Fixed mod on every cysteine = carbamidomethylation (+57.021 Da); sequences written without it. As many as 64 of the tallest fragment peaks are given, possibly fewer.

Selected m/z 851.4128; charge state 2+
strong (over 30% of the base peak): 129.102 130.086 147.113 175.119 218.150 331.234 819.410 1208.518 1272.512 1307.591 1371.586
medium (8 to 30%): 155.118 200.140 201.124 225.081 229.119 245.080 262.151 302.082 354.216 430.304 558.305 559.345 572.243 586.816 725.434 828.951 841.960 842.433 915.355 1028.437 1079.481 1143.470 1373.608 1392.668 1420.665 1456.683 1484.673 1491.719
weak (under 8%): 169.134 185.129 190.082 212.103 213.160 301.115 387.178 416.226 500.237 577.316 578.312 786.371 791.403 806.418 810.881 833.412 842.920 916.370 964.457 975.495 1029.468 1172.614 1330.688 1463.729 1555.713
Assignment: M(+15.99)N(-17.03)GIDRNDLDEVIAK - 70%
Identified fragments: 819.410: prec-64^2, 218.150: y2, 129.102: y1-18, 147.113: y1, 1272.512: b11, 1371.586: b12, 331.234: y3, 1307.591: b12-64, 130.086: y1-17, 1208.518: b11-64, 1420.665: b13-64, 1143.470: b10, 1079.481: b10-64, 915.355: b8, 1028.437: b9, 1484.673: b13, 559.345: y5, 200.140: y2-18, 430.304: y4, 586.816: y10^2, 229.119: internal-ID, 302.082: b3, 201.124: y2-17, 1456.683: a13, 572.243: b10^2, 1555.713: b14, 213.160: internal-VI, 1172.614: y10, 185.129: internal-IA, 578.312: y10-17^2

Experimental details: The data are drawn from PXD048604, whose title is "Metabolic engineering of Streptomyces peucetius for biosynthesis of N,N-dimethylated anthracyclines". The sample was taken from Streptomyces peucetius subsp. caesius. Proteins were cut into peptides with trypsin. Instrument and fragmentation method: Q Exactive HF, HCD.